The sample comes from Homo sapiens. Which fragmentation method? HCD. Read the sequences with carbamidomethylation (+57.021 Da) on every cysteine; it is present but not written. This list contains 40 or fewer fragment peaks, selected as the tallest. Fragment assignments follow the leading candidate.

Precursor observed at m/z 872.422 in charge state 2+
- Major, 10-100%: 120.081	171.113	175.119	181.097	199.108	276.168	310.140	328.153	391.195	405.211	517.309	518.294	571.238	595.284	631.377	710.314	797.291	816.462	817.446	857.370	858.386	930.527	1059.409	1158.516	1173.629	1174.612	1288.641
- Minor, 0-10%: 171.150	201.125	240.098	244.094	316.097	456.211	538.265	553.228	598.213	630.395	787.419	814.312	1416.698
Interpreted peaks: 175.119 y1; 276.168 y2; 405.211 y3; 518.294 y4; 631.377 y5; 817.446 y7; 930.527 y8; 1288.641 y11; 1416.698 y12; 199.108 b2; 328.153 b3; 456.211 b4; 571.238 b5; 181.097 b2-H2O; 310.140 b3-H2O; 553.228 b5-H2O; 797.291 b7-NH3; 171.113 a2; 244.094 internal QD
Leading candidate: PTEQDNEIGELLQ(+0.98)TR, high
Monoisotopic mass: 1742.8323 Da
Share of listed intensity explained: 60%
Cleavages seen: 11 of 14
From protein: Adenylosuccinate synthetase isozyme 2 (ADSS2, P30520)